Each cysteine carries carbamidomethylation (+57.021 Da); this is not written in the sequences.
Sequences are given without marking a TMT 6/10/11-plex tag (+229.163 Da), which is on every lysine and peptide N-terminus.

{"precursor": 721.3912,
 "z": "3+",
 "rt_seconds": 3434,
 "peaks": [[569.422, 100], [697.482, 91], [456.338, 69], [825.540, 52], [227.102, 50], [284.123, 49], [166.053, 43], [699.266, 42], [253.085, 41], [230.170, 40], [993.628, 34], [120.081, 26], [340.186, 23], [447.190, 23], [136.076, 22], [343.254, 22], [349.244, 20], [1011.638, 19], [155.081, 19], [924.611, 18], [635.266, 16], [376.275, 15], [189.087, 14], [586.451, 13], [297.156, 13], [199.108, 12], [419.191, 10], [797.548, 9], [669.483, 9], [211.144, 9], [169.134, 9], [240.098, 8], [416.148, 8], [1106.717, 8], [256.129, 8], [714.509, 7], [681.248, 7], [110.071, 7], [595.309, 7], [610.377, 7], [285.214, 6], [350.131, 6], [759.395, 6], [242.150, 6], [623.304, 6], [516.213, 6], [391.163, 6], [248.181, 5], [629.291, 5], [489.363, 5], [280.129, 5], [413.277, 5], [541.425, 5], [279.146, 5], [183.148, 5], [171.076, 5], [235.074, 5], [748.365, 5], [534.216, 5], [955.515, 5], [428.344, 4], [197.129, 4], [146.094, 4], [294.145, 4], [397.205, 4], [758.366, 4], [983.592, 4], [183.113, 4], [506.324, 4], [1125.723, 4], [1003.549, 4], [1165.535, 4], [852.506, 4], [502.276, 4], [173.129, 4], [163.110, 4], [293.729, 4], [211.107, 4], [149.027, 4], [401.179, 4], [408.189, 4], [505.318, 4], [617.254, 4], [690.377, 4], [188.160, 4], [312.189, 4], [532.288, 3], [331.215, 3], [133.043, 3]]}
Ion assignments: 166.053 is y1 | 253.085 is y2 | 416.148 is y3 | 699.266 is y6 | 343.254 is b1 | 456.338 is b2 | 569.422 is b3 | 697.482 is b4 | 825.540 is b5 | 924.611 is b6 | 1011.638 is b7 | 189.087 is y2-CH4SO | 235.074 is y2-H2O | 635.266 is y6-CH4SO | 681.248 is y6-H2O | 993.628 is b7-H2O | 1106.717 is b8-H2O | 428.344 is a2 | 541.425 is a3 | 669.483 is a4 | 797.548 is a5 | 155.081 is int PG | 183.148 is int LP-CO | 199.108 is int PE-CO | 211.144 is int LP | 227.102 is int PE | 242.150 is int LQ | 284.123 is int PGE | 340.186 is int LPE | 397.205 is int ELPG | 447.190 is int PGEY | 534.216 is int PGEYS | 623.304 is int PELPGE | 136.076 is imm. Y | 230.170 is cleaved tag
Sequence: LLLQQVSLPELPGEYSM(+15.99) (confidence 99%)
Formula: C95[13C]4H161N20[15N]O30S
Calculated mass: 2161.1543 Da
Intensity explained: 73%
Bonds covered: 11 of 16
Taxon: Homo sapiens
Neutral mass: 2161.152 Da

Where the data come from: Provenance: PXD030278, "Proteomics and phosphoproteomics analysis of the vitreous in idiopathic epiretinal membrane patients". Organism: Homo sapiens. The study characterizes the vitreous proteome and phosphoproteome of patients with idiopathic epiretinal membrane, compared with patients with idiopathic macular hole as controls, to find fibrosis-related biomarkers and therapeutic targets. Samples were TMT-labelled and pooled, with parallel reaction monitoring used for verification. Enzyme: trypsin. Fragment spectra were generated by HCD and measured on Orbitrap Exploris 480.